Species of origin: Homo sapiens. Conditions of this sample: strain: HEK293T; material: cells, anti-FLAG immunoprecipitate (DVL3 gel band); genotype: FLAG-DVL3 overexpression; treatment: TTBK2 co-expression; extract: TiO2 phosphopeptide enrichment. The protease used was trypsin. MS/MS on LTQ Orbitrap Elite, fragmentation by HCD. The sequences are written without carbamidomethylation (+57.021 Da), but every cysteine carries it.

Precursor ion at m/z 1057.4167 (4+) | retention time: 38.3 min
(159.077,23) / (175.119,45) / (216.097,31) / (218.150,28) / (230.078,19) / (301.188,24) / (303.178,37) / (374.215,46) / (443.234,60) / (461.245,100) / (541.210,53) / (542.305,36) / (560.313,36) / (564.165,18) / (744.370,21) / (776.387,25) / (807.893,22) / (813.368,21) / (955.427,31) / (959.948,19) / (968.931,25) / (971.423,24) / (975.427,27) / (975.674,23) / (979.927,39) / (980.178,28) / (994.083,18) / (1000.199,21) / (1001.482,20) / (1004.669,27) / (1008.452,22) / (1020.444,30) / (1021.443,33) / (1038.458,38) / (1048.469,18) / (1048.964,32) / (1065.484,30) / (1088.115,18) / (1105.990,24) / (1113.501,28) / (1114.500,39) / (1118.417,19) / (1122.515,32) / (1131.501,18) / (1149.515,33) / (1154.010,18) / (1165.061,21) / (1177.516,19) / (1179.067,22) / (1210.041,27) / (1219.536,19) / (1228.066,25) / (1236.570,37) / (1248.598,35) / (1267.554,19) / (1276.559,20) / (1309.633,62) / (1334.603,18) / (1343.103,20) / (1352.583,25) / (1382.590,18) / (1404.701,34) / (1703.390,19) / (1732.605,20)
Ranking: no confident match
Observed mass: 4225.638 Da